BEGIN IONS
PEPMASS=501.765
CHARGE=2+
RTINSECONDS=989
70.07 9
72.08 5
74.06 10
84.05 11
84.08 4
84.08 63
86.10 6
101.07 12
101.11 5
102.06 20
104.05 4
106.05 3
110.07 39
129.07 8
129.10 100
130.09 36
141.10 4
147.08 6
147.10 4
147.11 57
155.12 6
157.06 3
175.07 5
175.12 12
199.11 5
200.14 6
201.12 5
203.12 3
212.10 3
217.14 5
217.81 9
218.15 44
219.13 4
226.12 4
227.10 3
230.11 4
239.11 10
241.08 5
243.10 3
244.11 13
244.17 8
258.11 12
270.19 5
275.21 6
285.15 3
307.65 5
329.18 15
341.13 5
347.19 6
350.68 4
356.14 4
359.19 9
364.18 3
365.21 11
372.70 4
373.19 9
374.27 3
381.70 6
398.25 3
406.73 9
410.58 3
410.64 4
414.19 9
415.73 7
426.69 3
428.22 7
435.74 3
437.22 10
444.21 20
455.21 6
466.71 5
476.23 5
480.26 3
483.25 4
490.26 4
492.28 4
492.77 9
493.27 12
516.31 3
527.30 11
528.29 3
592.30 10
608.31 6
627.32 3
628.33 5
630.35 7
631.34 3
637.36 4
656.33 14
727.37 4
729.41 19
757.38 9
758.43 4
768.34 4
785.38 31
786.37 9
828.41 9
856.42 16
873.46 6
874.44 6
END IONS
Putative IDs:
  RLQEEEAK (prob. 99%)
PTMs: none
Chemical formula: C41H71N13O16
Intensity explained: 51%
Bond coverage: 6 of 7
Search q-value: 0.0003
Protein match: Filamin A-interacting protein 1-like (Filip1l, Q6P6L0)
Residues: 702-709
Observed mass: 1001.515 Da
Peak assignments: 84.05 imm. E-H2O, 84.08 imm. K-NH3, 86.10 imm. L/I, 101.07 imm. Q, 101.11 imm. K, 102.06 imm. E, 129.10 y1-H2O, 130.09 y1-NH3, 147.11 y1, 200.14 y2-H2O, 201.12 y2-NH3, 218.15 y2, 270.19 b2, 329.18 y3-H2O, 347.19 y3, 398.25 b3, 476.23 y4, 492.77 precursor-H2O++, 527.30 b4, 656.33 b5, 757.38 a6, 768.34 b6-NH3, 785.38 b6, 828.41 y7-H2O, 856.42 b7

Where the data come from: Sample organism: Mus musculus. NP40 lysis; anti-ARAF immunoprecipitation with protein-A magnetic beads; on-bead trypsin/LysC digestion; C18 StageTip desalting; nanoLC on a 50 cm C18 column; Q Exactive HF-X, data-dependent top-20 HCD, label-free. Recorded for this sample: strain: NRAS-mutated mouse melanoma cells; material: cultured melanoma cells; medium: HAM F-12 with 10% fetal bovine serum; extract: anti-ARAF immunoprecipitation, on-bead tryptic digest. Enzyme: trypsin. These are HCD spectra acquired on Q Exactive HF-X.